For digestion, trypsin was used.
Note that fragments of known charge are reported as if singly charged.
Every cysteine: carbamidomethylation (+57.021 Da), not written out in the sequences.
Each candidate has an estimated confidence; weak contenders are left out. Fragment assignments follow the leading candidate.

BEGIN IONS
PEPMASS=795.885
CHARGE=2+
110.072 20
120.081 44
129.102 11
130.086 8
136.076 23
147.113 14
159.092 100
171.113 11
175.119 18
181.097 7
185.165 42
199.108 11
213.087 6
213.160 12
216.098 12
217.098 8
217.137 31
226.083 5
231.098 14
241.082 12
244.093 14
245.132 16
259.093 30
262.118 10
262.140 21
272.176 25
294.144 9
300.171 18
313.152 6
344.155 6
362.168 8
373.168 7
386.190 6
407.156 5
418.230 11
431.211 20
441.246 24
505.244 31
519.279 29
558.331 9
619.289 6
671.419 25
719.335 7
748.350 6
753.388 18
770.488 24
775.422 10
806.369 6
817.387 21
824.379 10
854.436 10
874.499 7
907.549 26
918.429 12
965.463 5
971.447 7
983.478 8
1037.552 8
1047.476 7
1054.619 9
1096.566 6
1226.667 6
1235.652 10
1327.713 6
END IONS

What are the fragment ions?
* 147.113 = y1
* 505.244 = y4
* 619.289 = y5
* 817.387 = y7
* 918.429 = y8
* 1047.476 = y9
* 245.132 = b2
* 431.211 = b3
* 129.102 = y1-H2O
* 130.086 = y1-NH3
* 441.246 = y4-CH4SO
* 753.388 = y7-CH4SO
* 854.436 = y8-CH4SO
* 983.478 = y9-CH4SO
* 1096.566 = y10-CH4SO
* 217.137 = a2
* 313.152 = internal-PTN
* 159.092 = immonium W

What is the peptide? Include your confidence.
1. MLWLETPTNPNM[Oxidation]K (0.99)

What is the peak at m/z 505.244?
The peak at m/z 505.244 comes from y4, that is, the last 4 residues (PNMK), charge 1+.

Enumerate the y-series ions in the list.
y1, y4, y5, y7, y8 and y9.

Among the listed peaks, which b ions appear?
b2 and b3.

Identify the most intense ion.
That peak, m/z 159.092, is immonium W: the immonium ion of tryptophan.